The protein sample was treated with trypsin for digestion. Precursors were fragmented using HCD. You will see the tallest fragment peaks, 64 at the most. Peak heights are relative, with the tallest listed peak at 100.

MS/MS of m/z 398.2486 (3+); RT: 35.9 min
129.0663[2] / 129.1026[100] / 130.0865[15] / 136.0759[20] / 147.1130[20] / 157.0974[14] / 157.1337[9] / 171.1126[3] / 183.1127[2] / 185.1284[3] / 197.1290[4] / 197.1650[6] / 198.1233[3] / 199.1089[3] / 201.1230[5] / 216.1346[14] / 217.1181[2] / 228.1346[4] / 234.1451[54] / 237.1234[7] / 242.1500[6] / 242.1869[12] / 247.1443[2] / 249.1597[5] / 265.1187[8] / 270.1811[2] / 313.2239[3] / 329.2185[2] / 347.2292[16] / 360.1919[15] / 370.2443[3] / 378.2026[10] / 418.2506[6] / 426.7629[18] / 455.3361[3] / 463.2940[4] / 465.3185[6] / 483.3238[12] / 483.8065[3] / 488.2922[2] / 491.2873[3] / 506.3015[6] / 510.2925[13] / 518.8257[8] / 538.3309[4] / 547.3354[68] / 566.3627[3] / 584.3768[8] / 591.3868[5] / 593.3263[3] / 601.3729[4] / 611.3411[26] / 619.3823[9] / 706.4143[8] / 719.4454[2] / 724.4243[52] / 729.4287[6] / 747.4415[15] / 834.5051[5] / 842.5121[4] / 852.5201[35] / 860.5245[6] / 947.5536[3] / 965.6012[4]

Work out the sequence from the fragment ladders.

Precursor: m/z 398.2486; charge: 3+; neutral mass: 1191.724 Da.

y-ion series, C-terminus onward, starting at 19.018 (water plus a proton):
y1 147.1130: +128.0952 = K
y2 234.1451: +87.0321 = S
y3 347.2292: +113.0841 = L/I
y4 510.2925: +163.0633 = Y
y5 611.3411: +101.0486 = T
y6 724.4243: +113.0832 = L/I
y7 852.5201: +128.0958 = K
y8 965.6012: +113.0811 = L/I
From the final y ion to the whole peptide (MH+): 227.13 = maybe A + R, or L/I + N, or Q + V; order not shown

Start at 1.007 (a proton) and follow the b series from the N-terminus:
b(n) 157.0974: +156.0901 = maybe R, or G + V; order not shown
b(n) 228.1346: +71.0372 = A

These steps get as far as (156.0901 Da)ALKLTYLSK, leaving the gaps open. Mass does not tell L from I, so L stands for either.

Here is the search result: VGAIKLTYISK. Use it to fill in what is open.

- VG: calculated 156.090, observed 156.0901
The whole peptide comes to 1191.723 Da, against 1191.724 measured.

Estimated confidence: almost certain
Fragment assignments: 129.10 a2, 547.34 y10 2+, 234.15 y2, 724.42 y6, 852.52 y7, 611.34 y5, 136.08 Y immonium, 147.11 y1, 426.76 y7 2+, 347.23 y3, 130.09 y1-NH3, 360.19 internal LTY-H2O, 157.10 b2, 216.13 y2-H2O, 510.29 y4, 242.19 internal IK, 378.20 internal LTY, 157.13 internal AI-CO, 265.12 internal TY, 518.83 y9 2+, 706.41 y6-H2O, 237.12 internal TY-CO, 506.30 internal KLTY, 242.15 internal GAI, 418.25 y7-NH3 2+, 834.51 y7-H2O, 201.12 internal IS, 538.33 y10-H2O 2+, 228.13 b3, 965.60 y8, 491.29 internal LTYI, 313.22 internal AIK, 370.24 internal GAIK, 185.13 internal AI, 593.33 y5-H2O, 129.07 internal GA, 329.22 y3-H2O, 183.11 internal IS-H2O, 217.12 y2-NH3